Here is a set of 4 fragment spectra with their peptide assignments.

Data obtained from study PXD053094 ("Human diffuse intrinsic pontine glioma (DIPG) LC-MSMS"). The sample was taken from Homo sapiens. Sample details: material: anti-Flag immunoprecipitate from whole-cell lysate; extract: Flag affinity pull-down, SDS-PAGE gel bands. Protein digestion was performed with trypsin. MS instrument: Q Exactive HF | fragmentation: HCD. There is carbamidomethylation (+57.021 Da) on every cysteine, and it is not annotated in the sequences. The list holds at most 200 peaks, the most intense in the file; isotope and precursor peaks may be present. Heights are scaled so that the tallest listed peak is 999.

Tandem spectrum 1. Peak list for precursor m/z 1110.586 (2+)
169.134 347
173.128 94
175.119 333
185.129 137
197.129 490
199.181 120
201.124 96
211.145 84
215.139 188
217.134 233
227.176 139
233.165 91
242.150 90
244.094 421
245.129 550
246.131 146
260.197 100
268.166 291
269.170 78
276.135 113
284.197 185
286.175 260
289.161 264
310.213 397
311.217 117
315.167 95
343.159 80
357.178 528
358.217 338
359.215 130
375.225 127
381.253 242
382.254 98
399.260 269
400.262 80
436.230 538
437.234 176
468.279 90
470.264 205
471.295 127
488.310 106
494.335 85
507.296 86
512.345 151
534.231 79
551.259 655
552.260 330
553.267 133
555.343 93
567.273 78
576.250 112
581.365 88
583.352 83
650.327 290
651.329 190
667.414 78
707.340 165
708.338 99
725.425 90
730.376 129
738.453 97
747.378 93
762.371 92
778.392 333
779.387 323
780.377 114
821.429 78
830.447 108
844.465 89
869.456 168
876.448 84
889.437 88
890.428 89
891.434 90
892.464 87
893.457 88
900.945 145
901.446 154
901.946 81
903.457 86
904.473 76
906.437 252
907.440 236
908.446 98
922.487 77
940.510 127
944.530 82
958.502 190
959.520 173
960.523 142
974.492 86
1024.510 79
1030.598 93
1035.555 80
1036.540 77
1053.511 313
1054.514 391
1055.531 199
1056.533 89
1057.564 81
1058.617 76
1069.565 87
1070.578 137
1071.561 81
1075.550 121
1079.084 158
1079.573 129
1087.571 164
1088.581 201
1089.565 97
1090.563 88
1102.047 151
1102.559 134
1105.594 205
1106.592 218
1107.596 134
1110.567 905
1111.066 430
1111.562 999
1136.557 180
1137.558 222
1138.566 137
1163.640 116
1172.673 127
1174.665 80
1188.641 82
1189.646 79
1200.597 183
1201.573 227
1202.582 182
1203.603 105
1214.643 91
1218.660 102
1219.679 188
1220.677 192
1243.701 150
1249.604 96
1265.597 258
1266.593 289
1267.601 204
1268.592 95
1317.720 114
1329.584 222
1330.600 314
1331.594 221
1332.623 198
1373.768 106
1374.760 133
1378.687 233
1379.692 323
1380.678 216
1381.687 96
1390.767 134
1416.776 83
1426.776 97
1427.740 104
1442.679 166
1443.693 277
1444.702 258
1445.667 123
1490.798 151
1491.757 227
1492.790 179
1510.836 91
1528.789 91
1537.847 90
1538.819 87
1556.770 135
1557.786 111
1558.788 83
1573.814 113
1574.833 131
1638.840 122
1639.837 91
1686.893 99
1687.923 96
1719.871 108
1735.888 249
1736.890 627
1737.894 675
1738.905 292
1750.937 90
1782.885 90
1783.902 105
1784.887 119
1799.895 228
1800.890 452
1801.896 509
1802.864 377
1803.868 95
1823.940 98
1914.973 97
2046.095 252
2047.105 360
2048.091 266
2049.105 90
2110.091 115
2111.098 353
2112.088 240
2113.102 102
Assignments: 375.225 y3+ | 488.310 y4+ | 738.453 y6+ | 1214.643 y10+ | 1490.798 y12+ | 244.094 b2+ | 357.178 b3+ | 470.264 b4+ | 583.352 b5+ | 730.376 b6+ | 1089.565 b9-CH4SO+ | 1090.563 b9-CH4SO+ 13C
Likeliest peptide: DQLLLM[+15.9949]YLM[+15.9949]DLTHLILDK
Assignment confidence: highly likely

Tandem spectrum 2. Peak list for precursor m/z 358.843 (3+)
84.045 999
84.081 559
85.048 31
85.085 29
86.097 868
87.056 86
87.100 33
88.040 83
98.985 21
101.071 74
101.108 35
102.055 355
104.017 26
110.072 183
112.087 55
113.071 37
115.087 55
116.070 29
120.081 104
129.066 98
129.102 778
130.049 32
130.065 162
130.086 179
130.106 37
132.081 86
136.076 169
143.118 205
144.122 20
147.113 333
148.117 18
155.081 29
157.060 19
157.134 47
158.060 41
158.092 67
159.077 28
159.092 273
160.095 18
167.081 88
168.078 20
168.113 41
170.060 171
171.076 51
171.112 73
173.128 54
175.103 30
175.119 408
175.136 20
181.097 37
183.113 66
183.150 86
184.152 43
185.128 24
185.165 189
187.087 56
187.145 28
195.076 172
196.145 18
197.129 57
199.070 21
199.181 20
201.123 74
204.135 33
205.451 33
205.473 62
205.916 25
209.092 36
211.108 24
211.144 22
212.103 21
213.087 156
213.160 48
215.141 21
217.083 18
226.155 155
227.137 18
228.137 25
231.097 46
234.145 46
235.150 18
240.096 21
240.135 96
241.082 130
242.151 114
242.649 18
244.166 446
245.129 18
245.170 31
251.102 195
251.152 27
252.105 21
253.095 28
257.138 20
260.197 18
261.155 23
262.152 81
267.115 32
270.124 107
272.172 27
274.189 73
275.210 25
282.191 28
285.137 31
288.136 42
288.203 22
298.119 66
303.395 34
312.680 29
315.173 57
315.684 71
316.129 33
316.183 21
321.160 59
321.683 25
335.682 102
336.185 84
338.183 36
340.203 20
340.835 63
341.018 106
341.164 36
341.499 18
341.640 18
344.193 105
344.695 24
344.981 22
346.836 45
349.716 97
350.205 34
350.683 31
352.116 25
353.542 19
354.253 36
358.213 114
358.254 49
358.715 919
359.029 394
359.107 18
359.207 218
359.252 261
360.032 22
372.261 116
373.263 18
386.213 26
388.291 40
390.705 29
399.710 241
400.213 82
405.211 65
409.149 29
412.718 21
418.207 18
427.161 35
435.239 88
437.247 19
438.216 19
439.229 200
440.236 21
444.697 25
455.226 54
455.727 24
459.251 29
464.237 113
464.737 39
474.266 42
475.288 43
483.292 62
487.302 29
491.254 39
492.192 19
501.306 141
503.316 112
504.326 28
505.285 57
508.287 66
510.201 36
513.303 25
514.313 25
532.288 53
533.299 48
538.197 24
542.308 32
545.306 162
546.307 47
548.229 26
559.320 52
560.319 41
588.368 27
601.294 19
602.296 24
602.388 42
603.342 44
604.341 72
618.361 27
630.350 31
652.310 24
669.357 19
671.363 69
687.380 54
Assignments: 147.113 y1+ | 244.166 y2+ | 372.261 y3+ | 501.306 y4+ | 251.152 y4++ | 687.380 y5+ | 344.193 y5++ | 129.102 y1-H2O+ | 130.086 y1-NH3+ | 226.155 y2-H2O+ | 227.137 y2-NH3+ | 354.253 y3-H2O+ | 483.292 y4-H2O+ | 242.151 y4-H2O++ | 335.682 y5-NH3++ | 399.710 y6-H2O++ | 464.237 y7-H2O++ | 241.082 b2-H2O+ | 102.055 a1+ | 231.097 a2+ | 84.045 E-H2O immonium | 84.081 K-NH3 immonium | 101.108 K immonium | 159.092 W immonium | 85.048 E-H2O immonium 13C | 85.085 K-NH3 immonium 13C | 148.117 y1+ 13C | 160.095 W immonium 13C | 245.170 y2+ 13C | 336.185 y5-NH3++ 13C | 344.695 y5++ 13C | 373.263 y3+ 13C | 400.213 y6-H2O++ 13C | 464.737 y7-H2O++ 13C
Likeliest peptide: EEEWEKPK
Assignment confidence: almost certain

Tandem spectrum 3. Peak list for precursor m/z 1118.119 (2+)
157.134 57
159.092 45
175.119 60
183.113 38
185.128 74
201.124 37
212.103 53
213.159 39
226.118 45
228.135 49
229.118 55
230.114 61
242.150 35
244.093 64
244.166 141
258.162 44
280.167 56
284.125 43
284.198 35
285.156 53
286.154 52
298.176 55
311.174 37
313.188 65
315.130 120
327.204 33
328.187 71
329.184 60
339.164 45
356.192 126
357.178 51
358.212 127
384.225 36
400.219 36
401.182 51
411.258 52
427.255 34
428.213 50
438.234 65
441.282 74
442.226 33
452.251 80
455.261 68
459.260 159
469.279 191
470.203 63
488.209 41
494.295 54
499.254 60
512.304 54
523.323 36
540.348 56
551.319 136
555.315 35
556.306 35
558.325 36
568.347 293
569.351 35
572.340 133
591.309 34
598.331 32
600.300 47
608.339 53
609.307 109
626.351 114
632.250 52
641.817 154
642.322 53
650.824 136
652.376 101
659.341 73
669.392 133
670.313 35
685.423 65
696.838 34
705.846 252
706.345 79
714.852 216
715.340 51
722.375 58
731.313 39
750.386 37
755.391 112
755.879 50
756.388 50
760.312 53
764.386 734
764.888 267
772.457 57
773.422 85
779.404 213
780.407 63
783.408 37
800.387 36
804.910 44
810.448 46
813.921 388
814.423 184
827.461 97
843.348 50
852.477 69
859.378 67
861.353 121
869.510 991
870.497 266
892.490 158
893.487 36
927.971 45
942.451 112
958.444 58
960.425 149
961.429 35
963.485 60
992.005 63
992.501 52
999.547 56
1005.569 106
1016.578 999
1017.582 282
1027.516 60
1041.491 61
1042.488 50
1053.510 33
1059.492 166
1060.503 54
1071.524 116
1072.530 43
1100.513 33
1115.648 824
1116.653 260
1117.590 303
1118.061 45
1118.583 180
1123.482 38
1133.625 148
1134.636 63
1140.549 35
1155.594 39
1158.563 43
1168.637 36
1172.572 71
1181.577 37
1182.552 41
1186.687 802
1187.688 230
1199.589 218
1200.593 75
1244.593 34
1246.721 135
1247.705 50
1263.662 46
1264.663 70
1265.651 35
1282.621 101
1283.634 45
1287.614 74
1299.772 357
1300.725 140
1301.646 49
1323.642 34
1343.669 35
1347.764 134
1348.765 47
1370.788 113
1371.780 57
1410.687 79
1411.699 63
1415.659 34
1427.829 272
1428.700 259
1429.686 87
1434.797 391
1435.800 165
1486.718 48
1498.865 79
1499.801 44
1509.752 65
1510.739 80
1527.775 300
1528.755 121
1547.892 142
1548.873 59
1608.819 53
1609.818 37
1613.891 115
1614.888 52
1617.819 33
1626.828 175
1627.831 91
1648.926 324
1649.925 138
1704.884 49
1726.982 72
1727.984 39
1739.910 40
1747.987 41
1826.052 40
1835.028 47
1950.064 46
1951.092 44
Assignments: 175.119 y1+ | 609.307 y5+ | 722.375 y6+ | 779.404 y7+ | 892.490 y8+ | 1005.569 y9+ | 1133.625 y10+ | 1246.721 y11+ | 1347.764 y12+ | 1434.797 y13+ | 1547.892 y14+ | 1648.926 y15+ | 1747.987 y16+ | 1835.028 y17+ | 1950.064 y18+ | 286.154 b2+ | 401.182 b3+ | 488.209 b4+ | 470.203 b4-H2O+ | 670.313 b6-H2O+ | 783.408 b7-H2O+ | 258.162 a2+ | 159.092 W immonium | 780.407 y7+ 13C | 893.487 y8+ 13C | 1134.636 y10+ 13C | 1348.765 y12+ 13C | 1435.800 y13+ 13C | 1649.925 y15+ 13C
Likeliest peptide: VWDSVTLSTLQIIGLGTFER
Assignment confidence: highly likely

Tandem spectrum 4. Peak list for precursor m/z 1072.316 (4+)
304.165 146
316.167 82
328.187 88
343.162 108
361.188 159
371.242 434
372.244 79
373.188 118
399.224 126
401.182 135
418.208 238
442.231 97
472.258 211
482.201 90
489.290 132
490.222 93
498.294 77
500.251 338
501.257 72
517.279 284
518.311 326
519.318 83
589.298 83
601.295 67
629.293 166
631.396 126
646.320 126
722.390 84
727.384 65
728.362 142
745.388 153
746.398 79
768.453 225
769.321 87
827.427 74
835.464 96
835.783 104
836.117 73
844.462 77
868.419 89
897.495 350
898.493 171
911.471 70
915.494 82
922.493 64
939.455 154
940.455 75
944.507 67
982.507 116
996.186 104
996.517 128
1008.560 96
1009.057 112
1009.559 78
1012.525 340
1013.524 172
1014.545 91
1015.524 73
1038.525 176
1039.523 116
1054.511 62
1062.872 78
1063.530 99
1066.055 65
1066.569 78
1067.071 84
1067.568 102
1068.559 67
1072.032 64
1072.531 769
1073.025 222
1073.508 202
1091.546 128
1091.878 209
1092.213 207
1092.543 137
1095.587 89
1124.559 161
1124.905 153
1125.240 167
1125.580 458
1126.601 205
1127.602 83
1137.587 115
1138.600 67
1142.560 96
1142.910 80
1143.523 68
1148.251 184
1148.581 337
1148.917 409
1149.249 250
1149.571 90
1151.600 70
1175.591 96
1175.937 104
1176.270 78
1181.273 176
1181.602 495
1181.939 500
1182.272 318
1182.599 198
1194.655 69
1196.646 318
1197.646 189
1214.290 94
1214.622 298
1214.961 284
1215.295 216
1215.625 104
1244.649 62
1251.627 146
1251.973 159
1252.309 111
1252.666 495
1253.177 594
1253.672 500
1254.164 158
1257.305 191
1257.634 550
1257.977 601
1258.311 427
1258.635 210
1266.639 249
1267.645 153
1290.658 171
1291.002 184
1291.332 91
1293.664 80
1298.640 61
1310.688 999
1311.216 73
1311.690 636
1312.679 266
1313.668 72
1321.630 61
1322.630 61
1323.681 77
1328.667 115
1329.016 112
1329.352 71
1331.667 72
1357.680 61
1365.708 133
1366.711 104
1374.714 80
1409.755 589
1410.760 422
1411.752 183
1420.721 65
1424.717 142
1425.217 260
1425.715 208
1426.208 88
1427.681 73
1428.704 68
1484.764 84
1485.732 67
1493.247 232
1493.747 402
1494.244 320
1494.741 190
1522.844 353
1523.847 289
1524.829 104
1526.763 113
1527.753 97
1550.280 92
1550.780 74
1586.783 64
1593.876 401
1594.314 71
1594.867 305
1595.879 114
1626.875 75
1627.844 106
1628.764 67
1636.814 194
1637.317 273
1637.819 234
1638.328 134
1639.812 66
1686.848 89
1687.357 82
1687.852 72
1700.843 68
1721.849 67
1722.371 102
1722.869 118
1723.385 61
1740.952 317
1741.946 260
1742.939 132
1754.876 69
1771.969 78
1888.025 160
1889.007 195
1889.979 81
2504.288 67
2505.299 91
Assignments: 371.242 y3+ | 518.311 y4+ | 631.396 y5+ | 768.453 y6+ | 897.495 y7+ | 1012.525 y8+ | 1196.646 y10+ | 1310.688 y11+ | 1409.755 y12+ | 1522.844 y13+ | 1593.876 y14+ | 1740.952 y15+ | 1888.025 y16+ | 944.507 y16++ | 1008.560 y17++ | 1066.055 y18++ | 2504.288 y21+ | 1252.666 y21++ | 835.464 y21+++ | 1424.717 y24++ | 1493.247 y25++ | 1636.814 y28++ | 1091.546 y28+++ | 1148.251 y30+++ | 1181.273 y31+++ | 1214.290 y32+++ | 1257.305 y33+++ | 996.517 y35++++ | 304.165 b3+ | 418.208 b4+ | 517.279 b5+ | 646.320 b6+ | 745.388 b7+ | 844.462 b8+ | 915.494 b9+ | 1014.545 b10+ | 1293.664 y11-NH3+ | 1365.708 y23-NH3++ | 1484.764 y25-NH3++ | 1627.844 y28-H2O++ | 401.182 b4-NH3+ | 500.251 b5-NH3+ | 629.293 b6-NH3+ | 727.384 b7-H2O+ | 728.362 b7-NH3+ | 827.427 b8-NH3+ | 1686.848 b31-NH3++ | 328.187 internal VEV | 343.162 internal NVE | 361.188 internal VFN | 399.224 internal EVVA | 442.231 internal NVEV | 482.201 internal HTQD | 372.244 y3+ 13C | 501.257 b5-NH3+ 13C | 519.318 y4+ 13C | 746.398 b7+ 13C | 898.493 y7+ 13C | 1009.057 y17++ 13C | 1009.559 y17++ 13C2 | 1013.524 y8+ 13C | 1091.878 y28+++ 13C | 1092.213 y28+++ 13C2 | 1092.543 y28+++ 13C3 | 1148.581 y30+++ 13C | 1148.917 y30+++ 13C2 | 1149.249 y30+++ 13C3 | 1181.602 y31+++ 13C | 1181.939 y31+++ 13C2 | 1182.272 y31+++ 13C3 | 1197.646 y10+ 13C | 1214.622 y32+++ 13C | 1214.961 y32+++ 13C2 | 1215.295 y32+++ 13C3 | 1253.177 y21++ 13C | 1253.672 y21++ 13C2 | 1254.164 y21++ 13C3 | 1257.634 y33+++ 13C | 1257.977 y33+++ 13C2 | 1258.311 y33+++ 13C3 | 1311.690 y11+ 13C | 1410.760 y12+ 13C | 1411.752 y12+ 13C2 | 1425.217 y24++ 13C | 1425.715 y24++ 13C2 | 1426.208 y24++ 13C3 | 1493.747 y25++ 13C | 1494.244 y25++ 13C2 | 1494.741 y25++ 13C3 | 1523.847 y13+ 13C | 1594.867 y14+ 13C | 1595.879 y14+ 13C2 | 1637.317 y28++ 13C | 1637.819 y28++ 13C2 | 1638.328 y28++ 13C3 | 1687.357 b31-NH3++ 13C | 1687.852 b31-NH3++ 13C2 | 1741.946 y15+ 13C | 1742.939 y15+ 13C2 | 2505.299 y21+ 13C
Likeliest peptide: GVFNVEVVAVSSIHTQDPYLDKFFALVNALDEHLFPVR
Assignment confidence: almost certain